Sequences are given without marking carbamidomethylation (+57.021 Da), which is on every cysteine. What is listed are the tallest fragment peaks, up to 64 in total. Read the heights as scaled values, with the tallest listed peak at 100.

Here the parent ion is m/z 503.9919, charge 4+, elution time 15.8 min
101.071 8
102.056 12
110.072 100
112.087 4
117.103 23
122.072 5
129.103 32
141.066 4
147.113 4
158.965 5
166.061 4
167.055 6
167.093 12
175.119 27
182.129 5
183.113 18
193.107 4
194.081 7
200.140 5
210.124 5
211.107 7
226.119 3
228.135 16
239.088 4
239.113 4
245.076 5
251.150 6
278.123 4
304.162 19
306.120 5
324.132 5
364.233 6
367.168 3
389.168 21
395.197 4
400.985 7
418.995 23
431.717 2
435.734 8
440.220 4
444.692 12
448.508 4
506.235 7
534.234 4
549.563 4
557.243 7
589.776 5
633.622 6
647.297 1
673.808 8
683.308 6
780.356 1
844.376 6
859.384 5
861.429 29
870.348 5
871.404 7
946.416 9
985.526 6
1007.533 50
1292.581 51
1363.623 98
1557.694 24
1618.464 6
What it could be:
1) VQVEGHANNTSGTEREER (prob. 0.90)
Precursor mass error: +3.8 ppm; Bond coverage: 7 of 17; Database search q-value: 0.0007; From protein: OmpA-like domain-containing protein (HMPREF9195_00885, A0AA87NSX2); Order taken from the database: V1-Q2, V3-E4, G5-H6, N9-E16
Explained peaks: imm(H) = 110.07, y12 = 1363.62, y11 = 1292.58, y1 = 175.12, y14 = 1557.69, y2 = 304.16, b2 = 228.14, imm(E) = 102.06, y8-NH3 = 946.42, imm(Q) = 101.07, y12-NH3++ = 673.81, b2-NH3 = 211.11, y10++ = 589.78, y7-NH3 = 859.38, a2 = 200.14, internal EGH-H2O = 306.12, internal EGH = 324.13, b2-H2O = 210.12, imm(R-NH3) = 112.09

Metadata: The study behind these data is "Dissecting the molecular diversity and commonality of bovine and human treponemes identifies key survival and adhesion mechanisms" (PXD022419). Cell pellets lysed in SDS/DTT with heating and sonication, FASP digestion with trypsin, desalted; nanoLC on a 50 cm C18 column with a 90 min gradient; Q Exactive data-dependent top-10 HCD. Conditions of this sample: material: cell pellet. Proteins were digested with trypsin. Instrument: Q Exactive.